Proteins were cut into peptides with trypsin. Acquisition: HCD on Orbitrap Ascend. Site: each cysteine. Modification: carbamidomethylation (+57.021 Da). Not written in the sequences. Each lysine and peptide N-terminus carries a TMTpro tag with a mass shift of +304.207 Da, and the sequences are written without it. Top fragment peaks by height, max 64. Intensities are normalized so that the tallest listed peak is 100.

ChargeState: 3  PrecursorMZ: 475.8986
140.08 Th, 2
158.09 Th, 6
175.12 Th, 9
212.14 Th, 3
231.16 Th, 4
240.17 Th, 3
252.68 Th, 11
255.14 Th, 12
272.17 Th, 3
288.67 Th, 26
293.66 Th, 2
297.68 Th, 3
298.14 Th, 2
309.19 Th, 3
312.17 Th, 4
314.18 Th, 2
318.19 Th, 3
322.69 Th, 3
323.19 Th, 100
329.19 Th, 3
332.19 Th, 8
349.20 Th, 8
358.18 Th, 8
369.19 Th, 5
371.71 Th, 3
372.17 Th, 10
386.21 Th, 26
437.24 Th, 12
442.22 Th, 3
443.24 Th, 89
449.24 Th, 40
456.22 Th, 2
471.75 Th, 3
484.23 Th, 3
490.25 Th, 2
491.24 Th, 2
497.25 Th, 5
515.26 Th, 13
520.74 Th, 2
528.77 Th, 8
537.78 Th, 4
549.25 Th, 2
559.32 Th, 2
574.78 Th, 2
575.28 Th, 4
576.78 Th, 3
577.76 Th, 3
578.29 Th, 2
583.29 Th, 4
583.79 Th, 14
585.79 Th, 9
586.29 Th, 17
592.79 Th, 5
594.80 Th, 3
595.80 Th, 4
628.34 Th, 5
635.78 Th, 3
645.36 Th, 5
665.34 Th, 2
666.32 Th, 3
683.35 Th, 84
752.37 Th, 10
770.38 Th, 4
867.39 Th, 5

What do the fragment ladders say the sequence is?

The uncharged mass of the precursor at m/z 475.8986 (3+) is 1424.674 Da.

Reading from the C-terminal end, the y series starts at water plus a proton (19.018):
y1 175.12: +156.10 = R
y2 272.17: +97.05 = P
y3 329.19: +57.02 = G
y4 386.21: +57.02 = G
y5 515.26: +129.05 = E
y6 586.29: +71.03 = A
y7 683.35: +97.06 = P
Final y -> MH+: 742.33 = a gap, left open

These steps get as far as <742.33>PAEGGPR, leaving the gaps open.

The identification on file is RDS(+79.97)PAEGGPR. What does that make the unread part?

742.33: (+304.21)-RDS(+79.97), 742.334 by calculation
Total: 1424.673 Da calculated, 1424.674 Da from the precursor.

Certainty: very high, 99%
Explained peaks: 175.12: y1 | 272.17: y2 | 329.19: y3 | 386.21: y4 | 515.26: y5 | 586.29: y6 | 683.35: y7 | 231.16: b1++ | 288.67: b2++ | 372.17: b3++ | 456.22: b5++ | 520.74: b6++ | 549.25: b7++ | 577.76: b8++ | 158.09: y1-NH3 | 255.14: y2-NH3 | 312.17: y3-NH3 | 369.19: y4-NH3 | 497.25: y5-H2O | 665.34: y7-H2O | 666.32: y7-NH3 | 752.37: y8-H3PO4 | 867.39: y9-H3PO4 | 559.32: b2-NH3 | 645.36: b3-H3PO4 | 323.19: b3-H3PO4++ | 371.71: b4-H3PO4++ | 471.75: b6-H3PO4++ | 528.77: b8-H3PO4++ | 443.24: parent-H3PO4+++ | 298.14: internal PAE